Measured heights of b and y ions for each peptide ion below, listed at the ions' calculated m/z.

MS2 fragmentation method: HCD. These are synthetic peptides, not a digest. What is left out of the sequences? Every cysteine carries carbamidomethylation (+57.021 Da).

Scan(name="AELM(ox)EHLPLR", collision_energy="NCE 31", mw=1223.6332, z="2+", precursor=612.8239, peakList={175.119: (267, "y1"), 201.087: (447, "b2"), 288.203: (35, "y2"), 314.171: (172, "b3"), 318.203: (98, "y5(2+)"), 382.724: (32, "y6(2+)"), 385.256: (999, "y3"), 456.242: (224, "y7(2+)"), 461.206: (60, "b4"), 498.340: (389, "y4"), 512.784: (532, "y8(2+)"), 577.305: (124, "y9(2+)"), 590.249: (32, "b5"), 635.399: (511, "y5"), 727.308: (171, "b6"), 764.441: (479, "y6"), 840.392: (146, "b7"), 911.477: (176, "y7"), 1024.561: (116, "y8"), 1050.529: (33, "b9")})

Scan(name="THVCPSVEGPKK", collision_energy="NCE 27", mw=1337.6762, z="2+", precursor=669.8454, peakList={147.113: (31, "y1"), 239.114: (999, "b2"), 338.182: (618, "b3"), 372.261: (34, "y3"), 429.282: (125, "y4"), 498.213: (251, "b4"), 550.792: (37, "y10(2+)"), 558.325: (47, "y5"), 596.793: (32, "b11(2+)"), 619.322: (265, "y11(2+)"), 744.425: (18, "y7"), 781.366: (29, "b7"), 841.478: (461, "y8"), 910.409: (107, "b8"), 967.430: (51, "b9"), 1001.508: (756, "y9"), 1100.577: (817, "y10"), 1192.578: (36, "b11")})

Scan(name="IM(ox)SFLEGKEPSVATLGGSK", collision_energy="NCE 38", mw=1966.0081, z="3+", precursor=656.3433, peakList={147.113: (331, "y1"), 234.145: (181, "y2"), 261.127: (399, "b2"), 291.166: (198, "y3"), 348.188: (710, "y4"), 458.759: (52, "y10(2+)"), 461.272: (365, "y5"), 495.227: (82, "b4"), 562.320: (434, "y6"), 633.357: (567, "y7"), 680.359: (49, "y14(2+)"), 732.425: (230, "y8"), 736.901: (86, "y15(2+)"), 819.457: (321, "y9"), 853.952: (76, "y17(2+)"), 916.510: (999, "y10"), 1045.552: (218, "y11"), 1230.669: (106, "y13"), 1359.711: (88, "y14")})

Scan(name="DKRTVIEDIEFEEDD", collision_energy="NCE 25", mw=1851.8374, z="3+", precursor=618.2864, peakList={134.045: (674, "y1"), 249.072: (733, "y2"), 378.114: (119, "y3"), 479.254: (113, "b8(2+)"), 535.796: (130, "b9(2+)"), 600.317: (745, "b10(2+)"), 673.851: (557, "b11(2+)"), 738.372: (999, "b12(2+)"), 802.894: (653, "b13(2+)"), 860.407: (542, "b14(2+)"), 957.500: (131, "b8"), 1199.627: (87, "b10")})

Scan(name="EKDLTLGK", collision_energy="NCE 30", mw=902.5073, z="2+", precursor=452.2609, peakList={147.113: (858, "y1"), 204.134: (956, "y2"), 258.145: (169, "b2"), 317.218: (345, "y3"), 373.172: (41, "b3"), 387.740: (212, "y7(2+)"), 418.266: (520, "y4"), 531.350: (242, "y5"), 646.377: (999, "y6")})

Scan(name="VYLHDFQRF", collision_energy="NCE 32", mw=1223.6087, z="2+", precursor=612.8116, peakList={166.086: (31, "y1"), 263.139: (420, "b2"), 322.187: (31, "y2"), 425.204: (999, "y6(2+)"), 450.246: (72, "y3"), 481.746: (347, "y7(2+)"), 513.282: (41, "b4"), 530.272: (33, "b8(2+)"), 563.277: (204, "y8(2+)"), 597.314: (378, "y4"), 628.309: (44, "b5"), 712.341: (739, "y5"), 849.400: (722, "y6"), 962.484: (456, "y7"), 1125.548: (51, "y8")})

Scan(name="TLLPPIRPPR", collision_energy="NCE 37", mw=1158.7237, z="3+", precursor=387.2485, peakList={175.119: (160, "y1"), 215.139: (282, "b2"), 272.172: (27, "y2"), 328.223: (20, "b3"), 368.235: (342, "y6(2+)"), 369.224: (189, "y3"), 416.761: (999, "y7(2+)"), 473.303: (261, "y8(2+)"), 735.462: (224, "y6"), 832.515: (43, "y7")})

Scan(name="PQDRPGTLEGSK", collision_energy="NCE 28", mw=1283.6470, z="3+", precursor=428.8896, peakList={147.113: (113, "y1"), 226.119: (77, "b2"), 234.145: (31, "y2"), 249.127: (35, "b4(2+)"), 291.166: (107, "y3"), 326.164: (10, "b6(2+)"), 341.146: (16, "b3"), 376.688: (35, "b7(2+)"), 394.711: (8, "y8(2+)"), 420.209: (49, "y4"), 433.230: (68, "b8(2+)"), 472.762: (90, "y9(2+)"), 497.247: (16, "b4"), 497.751: (128, "b9(2+)"), 526.262: (118, "b10(2+)"), 530.275: (452, "y10(2+)"), 533.293: (31, "y5"), 569.778: (51, "b11(2+)"), 594.299: (999, "b5"), 594.304: (999, "y11(2+)"), 691.362: (13, "y7"), 752.369: (21, "b7"), 788.415: (33, "y8"), 865.453: (15, "b8"), 994.495: (10, "b9"), 1051.517: (14, "b10")})

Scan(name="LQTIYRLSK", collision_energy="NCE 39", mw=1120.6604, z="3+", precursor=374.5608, peakList={147.113: (599, "y1"), 234.145: (213, "y2"), 242.150: (83, "b2"), 333.700: (69, "y5(2+)"), 347.229: (97, "y3"), 390.242: (83, "y6(2+)"), 440.766: (33, "y7(2+)"), 503.330: (179, "y4"), 666.393: (999, "y5"), 779.477: (316, "y6"), 880.525: (112, "y7")})

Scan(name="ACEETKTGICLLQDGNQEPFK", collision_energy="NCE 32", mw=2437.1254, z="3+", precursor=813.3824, peakList={147.113: (162, "y1"), 232.075: (368, "b2"), 294.181: (155, "y2"), 361.118: (109, "b3"), 391.234: (999, "y3"), 490.160: (81, "b4"), 495.732: (31, "b9(2+)"), 520.277: (132, "y4"), 531.746: (26, "y9(2+)"), 575.747: (86, "b10(2+)"), 591.208: (93, "b5"), 632.289: (62, "b11(2+)"), 648.335: (54, "y5"), 719.303: (49, "b6"), 762.378: (101, "y6"), 819.400: (436, "y7"), 877.372: (97, "b8"), 924.470: (24, "y16(2+)"), 934.427: (644, "y8"), 990.456: (214, "b9"), 1062.485: (461, "y9"), 1104.036: (41, "y19(2+)"), 1150.487: (150, "b10"), 1175.569: (227, "y10"), 1263.571: (119, "b11"), 1288.653: (65, "y11"), 1376.655: (51, "b12"), 1448.684: (38, "y12")})

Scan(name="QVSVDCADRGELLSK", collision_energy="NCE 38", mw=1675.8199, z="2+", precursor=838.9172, peakList={147.113: (437, "y1"), 228.134: (429, "b2"), 234.145: (999, "y2"), 315.166: (201, "b3"), 347.229: (261, "y3"), 460.313: (111, "y4"), 574.790: (90, "y10(2+)"), 802.478: (354, "y7"), 988.542: (136, "y9"), 1031.458: (87, "b9"), 1148.573: (468, "y10"), 1217.521: (157, "b11"), 1263.600: (342, "y11"), 1362.668: (137, "y12"), 1449.700: (695, "y13")})

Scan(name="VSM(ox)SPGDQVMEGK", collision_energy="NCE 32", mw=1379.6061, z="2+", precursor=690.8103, peakList={147.113: (26, "y1"), 187.108: (86, "b2"), 204.134: (213, "y2"), 333.177: (115, "y3"), 334.143: (81, "b3"), 421.175: (66, "b4"), 464.217: (176, "y4"), 480.726: (244, "y9(2+)"), 524.242: (72, "y10(2+)"), 563.286: (83, "y5"), 597.760: (14, "y11(2+)"), 691.344: (91, "y6"), 806.371: (47, "y7"), 818.335: (19, "b8"), 863.393: (147, "y8"), 960.445: (999, "y9"), 1047.478: (434, "y10"), 1194.513: (33, "y11"), 1281.545: (34, "y12")})